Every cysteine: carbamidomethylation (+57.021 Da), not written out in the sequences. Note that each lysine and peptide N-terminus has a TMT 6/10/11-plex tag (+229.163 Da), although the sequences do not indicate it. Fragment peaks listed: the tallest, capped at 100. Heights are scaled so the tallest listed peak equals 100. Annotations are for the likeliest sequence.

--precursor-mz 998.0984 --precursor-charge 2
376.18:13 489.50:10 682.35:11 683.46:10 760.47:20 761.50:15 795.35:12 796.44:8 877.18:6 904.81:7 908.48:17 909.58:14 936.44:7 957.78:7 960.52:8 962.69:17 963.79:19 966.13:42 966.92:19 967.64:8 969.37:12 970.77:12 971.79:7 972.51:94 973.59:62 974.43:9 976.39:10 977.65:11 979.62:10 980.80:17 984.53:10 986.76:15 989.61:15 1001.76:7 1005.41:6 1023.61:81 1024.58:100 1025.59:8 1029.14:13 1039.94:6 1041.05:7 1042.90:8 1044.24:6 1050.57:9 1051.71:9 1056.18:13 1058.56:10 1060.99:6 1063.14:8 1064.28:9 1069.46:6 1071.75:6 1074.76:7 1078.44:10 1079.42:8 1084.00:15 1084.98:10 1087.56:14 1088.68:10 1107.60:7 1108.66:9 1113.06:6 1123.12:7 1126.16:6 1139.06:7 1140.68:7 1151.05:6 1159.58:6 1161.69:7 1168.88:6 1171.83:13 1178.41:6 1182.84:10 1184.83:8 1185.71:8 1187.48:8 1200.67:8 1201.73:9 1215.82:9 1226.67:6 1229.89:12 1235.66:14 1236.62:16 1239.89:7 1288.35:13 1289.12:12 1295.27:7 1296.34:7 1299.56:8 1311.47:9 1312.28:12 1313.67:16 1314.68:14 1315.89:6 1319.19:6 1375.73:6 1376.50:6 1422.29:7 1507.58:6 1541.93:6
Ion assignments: [(376.18, "y1"), (760.47, "y5"), (972.51, "y7"), (1087.56, "y8"), (1200.67, "y9"), (1313.67, "y10"), (682.35, "b4"), (795.35, "b5"), (908.48, "b6"), (1023.61, "b7"), (1235.66, "b9"), (1069.46, "y8-H2O"), (796.44, "b5 isotope"), (973.59, "y7 isotope"), (1088.68, "y8 isotope"), (1314.68, "y10 isotope")]
First choice: PQNLLLDPDTAVLK
Conf.: 99%
Could also be: -
PTMs: only the fixed ones | Molecular formula: C85[13C]8H157N19[15N]2O26 | Mass error: +0.2 ppm | Bonds covered: 6 of 13 | Protein match: Glycogen synthase kinase-3 beta (GSK3B, P49841) | Residues: 184-197 | Protein's organism: Homo sapiens | Measured neutral mass: 1994.182 Da | Residues whose order the peaks leave open: P1-L4, P8-D9, T10-L13

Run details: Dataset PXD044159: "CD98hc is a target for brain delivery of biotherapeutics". The analysed material came from Homo sapiens. The digesting enzyme was trypsin. Spectra from Orbitrap Fusion, fragmentation method CID. MS2 resolution: low (0.5 m/z tolerance).